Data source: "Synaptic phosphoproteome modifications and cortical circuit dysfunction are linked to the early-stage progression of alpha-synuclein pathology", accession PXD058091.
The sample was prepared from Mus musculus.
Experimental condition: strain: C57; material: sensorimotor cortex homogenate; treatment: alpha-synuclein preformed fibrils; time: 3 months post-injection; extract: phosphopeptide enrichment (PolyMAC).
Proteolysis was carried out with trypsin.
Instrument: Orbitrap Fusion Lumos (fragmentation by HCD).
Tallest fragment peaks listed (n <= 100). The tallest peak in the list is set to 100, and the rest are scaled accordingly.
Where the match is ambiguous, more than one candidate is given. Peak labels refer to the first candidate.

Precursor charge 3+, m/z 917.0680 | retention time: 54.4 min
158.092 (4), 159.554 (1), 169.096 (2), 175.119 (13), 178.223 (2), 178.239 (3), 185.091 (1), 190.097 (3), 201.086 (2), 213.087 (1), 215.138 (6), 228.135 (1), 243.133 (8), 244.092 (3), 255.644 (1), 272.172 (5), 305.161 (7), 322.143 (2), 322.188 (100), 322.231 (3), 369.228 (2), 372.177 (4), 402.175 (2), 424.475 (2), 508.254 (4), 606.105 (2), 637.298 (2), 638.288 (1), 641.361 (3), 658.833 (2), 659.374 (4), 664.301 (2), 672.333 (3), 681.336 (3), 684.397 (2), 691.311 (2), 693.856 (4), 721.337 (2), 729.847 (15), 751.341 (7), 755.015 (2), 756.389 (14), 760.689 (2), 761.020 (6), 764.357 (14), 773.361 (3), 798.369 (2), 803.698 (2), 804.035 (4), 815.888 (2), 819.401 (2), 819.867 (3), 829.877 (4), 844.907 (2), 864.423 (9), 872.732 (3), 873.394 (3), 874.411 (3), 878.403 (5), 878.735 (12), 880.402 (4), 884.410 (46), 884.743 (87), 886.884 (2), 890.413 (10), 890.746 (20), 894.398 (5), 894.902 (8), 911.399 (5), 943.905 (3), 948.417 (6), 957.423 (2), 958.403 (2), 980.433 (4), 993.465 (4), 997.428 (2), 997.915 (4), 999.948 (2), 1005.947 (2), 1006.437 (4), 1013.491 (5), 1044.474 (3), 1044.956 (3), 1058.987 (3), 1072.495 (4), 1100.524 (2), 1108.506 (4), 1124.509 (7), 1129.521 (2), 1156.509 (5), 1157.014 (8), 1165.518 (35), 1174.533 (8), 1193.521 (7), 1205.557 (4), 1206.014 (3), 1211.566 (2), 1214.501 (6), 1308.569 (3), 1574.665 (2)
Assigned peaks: 158.092 y(1)-NH3+, 175.119 y(1)+, 201.086 internal AE, 215.138 a(2)+, 228.135 internal IN, 243.133 b(2)+, 244.092 internal NE, 305.161 y(2)-NH3+, 322.188 y(2)+, 372.177 b(3)+, 508.254 y(4)+, 637.298 y(5)+, 641.361 b(5)+, 672.333 b(12)++, 721.337 b(13)-NH3++, 729.847 b(13)++, 751.341 y(6)+, 756.389 b(6)+, 764.357 b(14)-H3PO4++, 819.867 y(14)-H3PO4++, 829.877 b(15)-H3PO4++, 864.423 y(7)+, 884.410 precursor-H3PO4+++, 884.743 precursor-H3PO4+++ isotope, 894.398 b(16)-H3PO4++, 894.902 b(16)-H3PO4++ isotope, 911.399 precursor-NH3+++, 948.417 y(17)-H3PO4++, 993.465 y(8)+, 1013.491 b(9)+, 1072.495 b(19)-H3PO4++, 1100.524 b(10)+, 1124.509 y(9)+, 1165.518 b(21)-H3PO4++, 1193.521 y(10)-H3PO4+, 1214.501 b(21)++, 1308.569 y(11)-H3PO4+
Sequences that fit:
* LEELRDGAESSRDS[Phospho]MEINEADFR	99%
Precursor mass error: +4.5 ppm | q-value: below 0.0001 | From protein: Brefeldin A-inhibited guanine nucleotide-exchange protein 3 (Arfgef3, Q3UGY8) | Protein positions: 458-480 | Residues the ladder does not order: L1-E2, L4-R5, G7-E9, S11-R12, A20-D21